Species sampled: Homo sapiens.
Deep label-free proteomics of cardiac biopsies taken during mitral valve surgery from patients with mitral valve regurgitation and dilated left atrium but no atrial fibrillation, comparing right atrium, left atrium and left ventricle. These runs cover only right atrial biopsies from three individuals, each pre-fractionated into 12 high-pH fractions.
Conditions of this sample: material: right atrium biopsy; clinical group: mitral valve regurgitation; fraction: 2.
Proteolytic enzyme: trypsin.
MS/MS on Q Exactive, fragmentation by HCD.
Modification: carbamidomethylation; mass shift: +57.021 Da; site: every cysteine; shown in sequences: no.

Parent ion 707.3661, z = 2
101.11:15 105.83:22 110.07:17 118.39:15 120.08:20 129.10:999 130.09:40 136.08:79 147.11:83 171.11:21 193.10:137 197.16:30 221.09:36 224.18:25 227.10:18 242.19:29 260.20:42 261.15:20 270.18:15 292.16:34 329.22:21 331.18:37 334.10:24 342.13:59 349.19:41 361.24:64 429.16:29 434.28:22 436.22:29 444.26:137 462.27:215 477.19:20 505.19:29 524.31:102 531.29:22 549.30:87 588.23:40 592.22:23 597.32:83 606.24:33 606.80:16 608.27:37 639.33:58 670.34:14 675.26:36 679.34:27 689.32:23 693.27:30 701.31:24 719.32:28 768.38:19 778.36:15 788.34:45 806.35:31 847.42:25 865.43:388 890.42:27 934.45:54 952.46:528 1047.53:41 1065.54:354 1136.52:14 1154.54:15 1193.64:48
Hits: {"GYKLSPEDYTLK": "99%"}
Mods: none
Error: -0.8 ppm
Bond coverage: 10 of 11
Observed mass: 1412.718 Da
Assigned peaks:
147.11  y1
260.20  y2
361.24  y3
524.31  y4
639.33  y5
768.38  y6
865.43  y7
952.46  y8
1065.54  y9
1193.64  y10
597.32  y10²⁺
221.09  b2
349.19  b3
462.27  b4
549.30  b5
890.42  b8
1154.54  b10
129.10  y1-H2O
130.09  y1-NH3
242.19  y2-H2O
847.42  y7-H2O
934.45  y8-H2O
1047.53  y9-H2O
670.34  y11-NH3²⁺
331.18  b3-H2O
444.26  b4-H2O
531.29  b5-H2O
1136.52  b10-H2O
193.10  a2
434.28  a4
227.10  int(PE)
292.16  int(YK)
329.22  int(KLS)
342.13  int(PED)
429.16  int(SPED)
505.19  int(PEDY)
606.24  int(PEDYT)
719.32  int(PEDYTL)
101.11  immonium K
136.08  immonium Y